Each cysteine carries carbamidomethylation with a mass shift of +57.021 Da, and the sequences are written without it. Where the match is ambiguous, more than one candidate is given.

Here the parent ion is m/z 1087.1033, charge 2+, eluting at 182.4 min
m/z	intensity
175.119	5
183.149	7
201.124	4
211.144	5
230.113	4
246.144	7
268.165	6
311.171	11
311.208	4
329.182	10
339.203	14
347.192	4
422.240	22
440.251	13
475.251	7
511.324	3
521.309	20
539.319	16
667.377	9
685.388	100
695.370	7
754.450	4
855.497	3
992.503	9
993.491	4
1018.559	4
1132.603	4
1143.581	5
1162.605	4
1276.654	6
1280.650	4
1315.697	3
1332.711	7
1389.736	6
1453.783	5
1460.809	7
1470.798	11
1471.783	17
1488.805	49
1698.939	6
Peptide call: VLNGLKETYNSLGVPIGATVQ (confidence 99%)
Theoretical neutral mass: 2172.1790 Da
Precursor error: +6.0 ppm
Share of listed intensity explained: 77%
Bond coverage: 10 of 20
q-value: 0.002
Stretches of unproven order: V1-E7, S11-L12, P15-I16, G17-A18, V20-Q21
Identified fragments:
175.119	5	unassigned
183.149	7	PI-CO internal
201.124	4	SL internal
211.144	5	PI internal
230.113	4	GAT internal
246.144	7	y2
268.165	6	PIG internal
311.171	11	unassigned
311.208	4	unassigned
329.182	10	y3-H2O
339.203	14	PIGA internal
347.192	4	y3
422.240	22	unassigned
440.251	13	PIGAT internal
475.251	7	y5
511.324	3	unassigned
521.309	20	unassigned
539.319	16	PIGATV internal
667.377	9	y7-H2O
685.388	100	y7
695.370	7	b13^2
754.450	4	b7
855.497	3	b8
992.503	9	unassigned
993.491	4	unassigned
1018.559	4	b9
1132.603	4	b10
1143.581	5	unassigned
1162.605	4	unassigned
1276.654	6	unassigned
1280.650	4	unassigned
1315.697	3	b12-NH3
1332.711	7	b12
1389.736	6	b13
1453.783	5	unassigned
1460.809	7	a14
1470.798	11	b14-H2O
1471.783	17	b14-NH3
1488.805	49	b14
1698.939	6	b16

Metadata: Sample details: organism: Synechococcus; treatment: cyanophage infection. Proteolysis: trypsin. Fragmentation was carried out by HCD, with Q Exactive as the instrument.